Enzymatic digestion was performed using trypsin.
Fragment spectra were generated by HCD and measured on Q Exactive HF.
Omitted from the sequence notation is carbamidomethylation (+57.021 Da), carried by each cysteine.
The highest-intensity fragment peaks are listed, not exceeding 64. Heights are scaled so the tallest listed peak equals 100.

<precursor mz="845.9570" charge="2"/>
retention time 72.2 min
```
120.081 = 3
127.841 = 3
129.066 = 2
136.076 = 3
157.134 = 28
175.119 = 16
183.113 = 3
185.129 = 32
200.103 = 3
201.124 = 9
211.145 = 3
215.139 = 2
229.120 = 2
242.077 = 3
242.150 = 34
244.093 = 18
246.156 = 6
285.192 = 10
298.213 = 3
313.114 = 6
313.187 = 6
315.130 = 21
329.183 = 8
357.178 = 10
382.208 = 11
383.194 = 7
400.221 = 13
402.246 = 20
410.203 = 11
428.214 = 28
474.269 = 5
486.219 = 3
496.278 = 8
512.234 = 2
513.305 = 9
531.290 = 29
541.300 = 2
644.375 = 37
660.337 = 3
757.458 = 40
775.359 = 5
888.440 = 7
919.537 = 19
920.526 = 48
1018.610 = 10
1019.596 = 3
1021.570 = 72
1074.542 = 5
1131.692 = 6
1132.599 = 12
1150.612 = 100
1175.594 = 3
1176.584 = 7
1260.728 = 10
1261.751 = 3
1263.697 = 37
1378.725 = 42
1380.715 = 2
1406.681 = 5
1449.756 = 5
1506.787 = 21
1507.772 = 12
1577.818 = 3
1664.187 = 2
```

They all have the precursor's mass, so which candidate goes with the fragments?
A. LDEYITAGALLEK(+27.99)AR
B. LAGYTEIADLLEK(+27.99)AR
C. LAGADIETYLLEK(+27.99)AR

The answer is C. Matching the b and y ions to the spectrum gives 8 for A, 11 for B and 19 for C.

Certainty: 90%
Labelled peaks: 175.119 [y1], 246.156 [y2], 402.246 [y3], 531.290 [y4], 644.375 [y5], 757.458 [y6], 920.526 [y7], 1021.570 [y8], 1150.612 [y9], 1263.697 [y10], 1378.725 [y11], 1449.756 [y12], 1506.787 [y13], 1577.818 [y14], 185.129 [b2], 242.150 [b3], 313.187 [b4], 428.214 [b5], 541.300 [b6], 1132.599 [y9-H2O], 410.203 [b5-H2O], 157.134 [a2], 285.192 [a4], 400.221 [a5], 513.305 [a6], 129.066 [int AG], 200.103 [int AGA], 201.124 [int DI-CO], 229.120 [int DI], 244.093 [int GAD], 315.130 [int AGAD], 357.178 [int EK(+27.99)A], 136.076 [Imm-Y]